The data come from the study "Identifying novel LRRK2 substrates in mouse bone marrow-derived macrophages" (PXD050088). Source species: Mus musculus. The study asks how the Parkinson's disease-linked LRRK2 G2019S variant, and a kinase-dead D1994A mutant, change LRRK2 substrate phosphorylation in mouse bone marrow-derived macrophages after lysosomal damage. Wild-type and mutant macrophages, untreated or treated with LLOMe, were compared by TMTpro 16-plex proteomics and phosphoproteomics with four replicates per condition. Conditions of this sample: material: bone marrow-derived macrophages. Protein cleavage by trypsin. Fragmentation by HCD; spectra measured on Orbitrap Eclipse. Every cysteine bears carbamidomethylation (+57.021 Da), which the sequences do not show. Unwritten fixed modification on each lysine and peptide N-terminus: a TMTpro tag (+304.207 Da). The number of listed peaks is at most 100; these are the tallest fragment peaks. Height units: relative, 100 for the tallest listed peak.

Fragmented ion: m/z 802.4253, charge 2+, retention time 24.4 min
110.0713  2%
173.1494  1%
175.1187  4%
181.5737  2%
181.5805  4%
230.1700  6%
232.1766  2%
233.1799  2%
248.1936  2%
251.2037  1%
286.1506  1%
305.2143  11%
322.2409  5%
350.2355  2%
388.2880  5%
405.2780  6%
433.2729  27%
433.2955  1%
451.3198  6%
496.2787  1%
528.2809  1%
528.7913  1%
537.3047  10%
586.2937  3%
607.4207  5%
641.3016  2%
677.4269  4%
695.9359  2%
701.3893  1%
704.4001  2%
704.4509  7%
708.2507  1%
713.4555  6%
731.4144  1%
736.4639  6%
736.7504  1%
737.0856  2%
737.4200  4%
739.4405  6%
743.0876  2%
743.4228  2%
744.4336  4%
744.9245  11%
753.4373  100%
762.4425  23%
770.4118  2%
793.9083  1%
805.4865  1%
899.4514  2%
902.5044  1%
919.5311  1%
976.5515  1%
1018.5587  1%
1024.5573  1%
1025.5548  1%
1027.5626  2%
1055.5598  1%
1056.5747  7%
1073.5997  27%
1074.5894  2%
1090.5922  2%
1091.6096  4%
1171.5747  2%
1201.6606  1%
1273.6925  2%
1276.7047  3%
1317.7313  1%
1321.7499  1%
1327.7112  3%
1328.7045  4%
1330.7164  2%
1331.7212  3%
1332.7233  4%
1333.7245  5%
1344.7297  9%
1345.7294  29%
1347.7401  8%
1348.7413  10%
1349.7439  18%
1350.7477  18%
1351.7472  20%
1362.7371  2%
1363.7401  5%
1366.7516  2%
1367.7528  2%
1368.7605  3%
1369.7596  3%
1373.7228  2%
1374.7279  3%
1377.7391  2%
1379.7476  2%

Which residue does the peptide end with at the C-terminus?
K (lysine).

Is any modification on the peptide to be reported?
Yes. Mods: phosphorylation on S5.

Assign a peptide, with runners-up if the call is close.
  QPGNS(+79.97)ERK (0.99)

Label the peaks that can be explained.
[(305.2143, "cleaved tag"), (405.2780, "a1"), (433.2729, "b1"), (451.3198, "y1"), (528.2809, "b7-H3PO4++"), (537.3047, "y7-H3PO4++"), (586.2937, "y7++"), (607.4207, "y2"), (701.3893, "b4"), (736.4639, "y3"), (753.4373, "precursor-H3PO4++"), (770.4118, "b5-H3PO4"), (793.9083, "precursor-NH3++"), (805.4865, "y4-H3PO4"), (899.4514, "b6-H3PO4"), (919.5311, "y5-H3PO4"), (976.5515, "y6-H3PO4"), (1055.5598, "b7-H3PO4"), (1073.5997, "y7-H3PO4"), (1171.5747, "y7")]

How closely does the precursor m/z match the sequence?
Calculation gives m/z 802.4261, hence an error of -1.0 ppm.

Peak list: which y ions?
y1, y2, y3 and y7.

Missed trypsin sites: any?
Missed cleavage count: 1; located after R7.

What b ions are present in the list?
b1 and b4.